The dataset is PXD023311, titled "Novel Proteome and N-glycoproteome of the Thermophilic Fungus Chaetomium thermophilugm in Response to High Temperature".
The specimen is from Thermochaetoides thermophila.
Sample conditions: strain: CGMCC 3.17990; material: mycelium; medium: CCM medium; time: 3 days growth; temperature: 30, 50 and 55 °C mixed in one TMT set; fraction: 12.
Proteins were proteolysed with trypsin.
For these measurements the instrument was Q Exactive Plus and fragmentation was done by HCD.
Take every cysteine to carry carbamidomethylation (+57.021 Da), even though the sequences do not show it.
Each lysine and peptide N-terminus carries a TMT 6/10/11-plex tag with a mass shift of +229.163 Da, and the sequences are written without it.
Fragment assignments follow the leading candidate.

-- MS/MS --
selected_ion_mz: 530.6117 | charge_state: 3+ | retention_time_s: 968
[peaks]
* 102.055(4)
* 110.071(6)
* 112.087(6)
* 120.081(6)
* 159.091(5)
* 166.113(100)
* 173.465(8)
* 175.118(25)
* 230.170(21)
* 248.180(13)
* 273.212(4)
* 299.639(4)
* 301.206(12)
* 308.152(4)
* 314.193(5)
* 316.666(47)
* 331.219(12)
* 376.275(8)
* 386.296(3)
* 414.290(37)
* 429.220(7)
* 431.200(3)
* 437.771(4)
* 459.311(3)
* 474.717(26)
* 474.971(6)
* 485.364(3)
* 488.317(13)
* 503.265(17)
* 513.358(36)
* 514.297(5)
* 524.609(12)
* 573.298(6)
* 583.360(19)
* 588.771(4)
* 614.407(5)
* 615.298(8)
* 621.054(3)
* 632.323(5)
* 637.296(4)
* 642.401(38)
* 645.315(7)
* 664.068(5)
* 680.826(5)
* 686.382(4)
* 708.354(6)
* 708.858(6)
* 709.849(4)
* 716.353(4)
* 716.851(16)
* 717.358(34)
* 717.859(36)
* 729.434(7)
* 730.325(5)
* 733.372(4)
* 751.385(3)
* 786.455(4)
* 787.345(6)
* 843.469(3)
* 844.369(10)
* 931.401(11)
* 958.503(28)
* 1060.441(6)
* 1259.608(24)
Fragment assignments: 166.113 y(2)++, 316.666 y(4)++, 642.401 b(4), 414.290 b(2), 513.358 b(3), 958.503 b(8), 474.717 y(8)++, 175.118 y(1), 1259.608 b(10), 230.170 intact tag, 301.206 b(1), 524.609 parent-H2O+++, 331.219 y(2), 931.401 y(8)-NH3, 844.369 y(7)-NH3, 615.298 y(4)-NH3, 429.220 y(3)-NH3, 729.434 b(5), 645.315 y(11)++, 787.345 y(6)-NH3, 112.087 imm. R-NH3, 708.858 b(11)++ M+1, 708.354 b(11)++, 1060.441 y(9)-NH3, 314.193 y(2)-NH3, 159.091 imm. W, 614.407 a(4), 730.325 y(5)-NH3, 632.323 y(4), 273.212 a(1), 102.055 imm. E, 588.771 y(10)++, 786.455 b(6), 308.152 y(4)-NH3++, 485.364 a(3), 843.469 b(7), 386.296 a(2), 431.200 y(7)++
Candidates, best first:
1. ALVESGGDWDRR [0.99]
PTMs: only the fixed ones
Formula: C65[13C]4H109N20[15N]O22
Calculated mass: 1588.8161 Da
Precursor error: -1.8 ppm
Share of listed intensity explained: 70%
From protein: 26S proteasome regulatory subunit-like protein (CTHT_0044010, G0S8Z7)
Organism: Chaetomium thermophilum